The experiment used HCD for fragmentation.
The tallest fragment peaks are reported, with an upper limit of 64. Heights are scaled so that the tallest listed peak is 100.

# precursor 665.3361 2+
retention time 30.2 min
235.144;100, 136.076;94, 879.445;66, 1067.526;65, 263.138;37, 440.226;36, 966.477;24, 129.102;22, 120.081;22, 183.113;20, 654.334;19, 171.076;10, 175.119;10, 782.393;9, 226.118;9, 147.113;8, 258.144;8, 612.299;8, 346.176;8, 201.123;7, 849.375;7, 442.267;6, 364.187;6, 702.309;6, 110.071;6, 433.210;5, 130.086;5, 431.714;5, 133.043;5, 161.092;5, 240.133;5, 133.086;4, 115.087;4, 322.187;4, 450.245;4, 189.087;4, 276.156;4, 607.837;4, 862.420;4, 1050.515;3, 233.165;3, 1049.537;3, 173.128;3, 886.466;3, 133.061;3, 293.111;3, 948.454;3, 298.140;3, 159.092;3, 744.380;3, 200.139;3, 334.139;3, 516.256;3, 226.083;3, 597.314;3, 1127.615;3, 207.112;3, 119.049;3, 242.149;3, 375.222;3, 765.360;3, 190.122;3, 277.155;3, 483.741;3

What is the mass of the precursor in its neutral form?
1328.658 Da, the result of (m/z minus 1.00728) times 2.

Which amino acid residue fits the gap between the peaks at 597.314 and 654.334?
Gap of 57.020 observed, consistent with residue mass 57.021 for glycine (G).

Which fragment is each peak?
175.119 -> y1 +R | 322.187 -> y2 +F | 450.245 -> y3 +Q | 597.314 -> y4 +F | 654.334 -> y5 +G | 782.393 -> y6 +Q | 879.445 -> y7 +P | 440.226 -> y7^2 | 966.477 -> y8 +S | 483.741 -> y8^2 | 1067.526 -> y9 +T | 263.138 -> b2 +YV | 364.187 -> b3 +T | 765.360 -> y6-17 | 431.714 -> y7-17^2 | 346.176 -> b3-18 | 433.210 -> b4-18 | 235.144 -> a2 | 161.092 -> internal TS-28 | 171.076 -> internal TS-18 | 173.128 -> internal VT-28 | 183.113 -> internal VT-18 | 189.087 -> internal TS | 201.123 -> internal VT | 226.118 -> internal PQ | 120.081 -> imm. F | 136.076 -> imm. Y

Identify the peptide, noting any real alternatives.
YVTSPQGFQFR
Estimated probability: 0.99

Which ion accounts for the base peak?
m/z 235.144 = a2; the first 2 residues (YV), charge 1+, minus CO.

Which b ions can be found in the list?
b2 and b3.